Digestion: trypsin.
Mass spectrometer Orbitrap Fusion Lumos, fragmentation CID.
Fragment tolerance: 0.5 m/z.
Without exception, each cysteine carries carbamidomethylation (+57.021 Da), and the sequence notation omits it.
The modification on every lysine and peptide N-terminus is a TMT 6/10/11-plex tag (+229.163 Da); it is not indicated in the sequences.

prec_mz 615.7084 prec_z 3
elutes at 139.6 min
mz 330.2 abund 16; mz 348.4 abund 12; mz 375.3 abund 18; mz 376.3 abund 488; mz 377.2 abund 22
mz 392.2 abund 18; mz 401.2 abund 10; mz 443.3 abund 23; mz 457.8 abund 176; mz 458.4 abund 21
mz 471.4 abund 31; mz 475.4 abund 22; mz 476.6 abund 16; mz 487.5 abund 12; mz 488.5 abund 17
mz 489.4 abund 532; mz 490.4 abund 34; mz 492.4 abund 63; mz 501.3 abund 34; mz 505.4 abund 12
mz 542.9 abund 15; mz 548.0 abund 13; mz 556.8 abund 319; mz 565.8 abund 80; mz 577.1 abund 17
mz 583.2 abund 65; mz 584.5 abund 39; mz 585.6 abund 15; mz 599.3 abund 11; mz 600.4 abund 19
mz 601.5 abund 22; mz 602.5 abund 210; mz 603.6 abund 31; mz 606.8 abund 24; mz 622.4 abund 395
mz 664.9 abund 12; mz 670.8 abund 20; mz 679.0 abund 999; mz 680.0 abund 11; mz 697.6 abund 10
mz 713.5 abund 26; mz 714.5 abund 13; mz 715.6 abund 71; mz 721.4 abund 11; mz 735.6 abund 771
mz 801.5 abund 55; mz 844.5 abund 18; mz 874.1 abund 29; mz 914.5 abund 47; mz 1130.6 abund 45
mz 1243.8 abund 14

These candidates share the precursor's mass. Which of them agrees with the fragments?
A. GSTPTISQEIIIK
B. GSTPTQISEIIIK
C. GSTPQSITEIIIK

Option B, GSTPTQISEIIIK. How many b and y ions match? 8 for A, 10 for B and 8 for C.

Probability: 99%
Annotated peaks: 376.3: y1; 377.2: y1 13C; 457.8: b7++; 471.4: y2-H2O; 475.4: b3; 489.4: y2; 490.4: y2 13C; 492.4: b8-H2O++; 501.3: b8++; 556.8: b9-H2O++; 565.8: b9++; 584.5: y3-H2O; 585.6: y3-H2O 13C; 602.5: y3; 603.6: y3 13C; 622.4: b10++; 679.0: b11++; 715.6: y4; 735.6: b12++; 801.5: b6; 914.5: b7; 1130.6: b9